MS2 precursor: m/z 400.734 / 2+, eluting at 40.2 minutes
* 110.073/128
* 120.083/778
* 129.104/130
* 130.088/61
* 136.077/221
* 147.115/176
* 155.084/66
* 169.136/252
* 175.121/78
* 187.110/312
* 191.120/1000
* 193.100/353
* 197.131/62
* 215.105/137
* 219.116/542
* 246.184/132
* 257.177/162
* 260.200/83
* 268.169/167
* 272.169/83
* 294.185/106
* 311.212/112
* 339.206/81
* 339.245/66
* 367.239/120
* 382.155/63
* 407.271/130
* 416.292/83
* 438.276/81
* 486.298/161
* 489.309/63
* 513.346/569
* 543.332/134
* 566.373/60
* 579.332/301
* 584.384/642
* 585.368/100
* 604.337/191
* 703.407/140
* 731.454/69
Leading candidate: PVDIQTK
Reliability: medium, 80%
Matched peaks:
- 147.115: y1
- 489.309: y4
- 604.337: y5
- 703.407: y6
- 197.131: b2
- 129.104: y1-H2O
- 130.088: y1-NH3
- 169.136: a2

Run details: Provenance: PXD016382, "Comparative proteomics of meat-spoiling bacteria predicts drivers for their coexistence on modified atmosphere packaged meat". The sample: material: bacterial cells; medium: meat simulation medium; time: exponential growth phase. Peptides were generated by digestion with trypsin. Precursors were fragmented using HCD; instrument: Q Exactive HF-X.